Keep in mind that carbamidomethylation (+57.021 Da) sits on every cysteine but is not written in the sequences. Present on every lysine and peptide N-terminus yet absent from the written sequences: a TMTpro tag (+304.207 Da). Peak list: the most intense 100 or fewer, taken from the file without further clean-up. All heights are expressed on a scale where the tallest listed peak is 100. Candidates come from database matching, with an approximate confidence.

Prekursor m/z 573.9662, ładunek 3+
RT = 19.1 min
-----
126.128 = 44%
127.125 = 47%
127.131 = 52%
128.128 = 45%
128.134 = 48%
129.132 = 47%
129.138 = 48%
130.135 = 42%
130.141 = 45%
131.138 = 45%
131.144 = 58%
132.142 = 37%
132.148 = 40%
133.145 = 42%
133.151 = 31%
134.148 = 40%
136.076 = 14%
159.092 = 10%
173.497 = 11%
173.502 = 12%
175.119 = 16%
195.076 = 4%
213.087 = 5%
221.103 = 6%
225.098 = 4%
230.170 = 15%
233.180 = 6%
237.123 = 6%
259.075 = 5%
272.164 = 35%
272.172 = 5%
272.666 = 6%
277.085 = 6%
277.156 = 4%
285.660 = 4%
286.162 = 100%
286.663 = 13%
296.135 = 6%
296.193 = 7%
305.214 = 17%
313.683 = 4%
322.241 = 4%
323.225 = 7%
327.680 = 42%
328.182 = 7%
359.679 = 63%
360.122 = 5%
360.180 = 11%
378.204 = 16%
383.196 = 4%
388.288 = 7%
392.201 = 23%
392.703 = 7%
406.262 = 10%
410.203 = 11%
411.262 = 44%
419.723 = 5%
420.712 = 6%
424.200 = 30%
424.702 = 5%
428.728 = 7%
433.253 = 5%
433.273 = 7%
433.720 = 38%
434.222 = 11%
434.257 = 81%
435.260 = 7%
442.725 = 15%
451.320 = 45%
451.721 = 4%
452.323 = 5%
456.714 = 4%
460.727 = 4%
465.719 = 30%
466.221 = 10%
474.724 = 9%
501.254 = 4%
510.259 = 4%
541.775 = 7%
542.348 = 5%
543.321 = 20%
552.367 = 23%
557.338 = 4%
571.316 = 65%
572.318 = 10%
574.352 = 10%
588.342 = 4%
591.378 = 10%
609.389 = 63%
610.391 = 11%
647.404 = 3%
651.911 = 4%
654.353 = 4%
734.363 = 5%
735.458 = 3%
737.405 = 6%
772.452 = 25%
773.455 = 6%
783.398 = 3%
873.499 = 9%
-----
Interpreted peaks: 451.320 [y1 +K], 552.367 [y2 +T], 609.389 [y3 +G], 772.452 [y4 +Y], 873.499 [y5 +T], 434.257 [b1 +E], 571.316 [b2 +H], 286.162 [b2++], 359.679 [b3++ +M[+15.9949]], 424.200 [b4++ +E], 474.724 [b5++ +T], 591.378 [y3-H2O], 296.193 [y3-H2O++], 277.156 [b2-H2O++], 654.353 [b3-CH4SO], 783.398 [b4-CH4SO], 465.719 [b5-H2O++], 406.262 [a1], 543.321 [a2], 259.075 [internal M[+15.9949]E-H2O], 277.085 [internal M[+15.9949]E], 136.076 [imm Y], 305.214 [tag ion], 126.128 [tag reporter], 127.125 [tag reporter], 127.131 [tag reporter], 128.128 [tag reporter], 128.134 [tag reporter], 129.132 [tag reporter], 129.138 [tag reporter], 130.135 [tag reporter], 130.141 [tag reporter], 131.138 [tag reporter], 131.144 [tag reporter], 132.142 [tag reporter], 132.148 [tag reporter], 133.145 [tag reporter], 133.151 [tag reporter], 134.148 [tag reporter], 286.663 [b2++ 13C], 360.180 [b3++ 13C], 424.702 [b4++ 13C], 435.260 [b1 13C], 452.323 [y1 13C], 466.221 [b5-H2O++ 13C], 572.318 [b2 13C], 610.391 [y3 13C], 773.455 [y4 13C]
Call: EHM[+15.9949]ETYGTK - firm, 99%
Chemical formula: C62[13C]14H120N14[15N]4O24S | Monoisotopic mass: 1718.8795 Da | Matched intensity: 74% | Residues the ladder does not order: none

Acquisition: The origin of the sample is Rattus norvegicus. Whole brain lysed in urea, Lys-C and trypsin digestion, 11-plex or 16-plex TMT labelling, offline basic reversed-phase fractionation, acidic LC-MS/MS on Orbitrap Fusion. Sample details: material: whole brain. Proteins were proteolysed with trypsin. Recorded with HCD fragmentation (instrument: Orbitrap Fusion).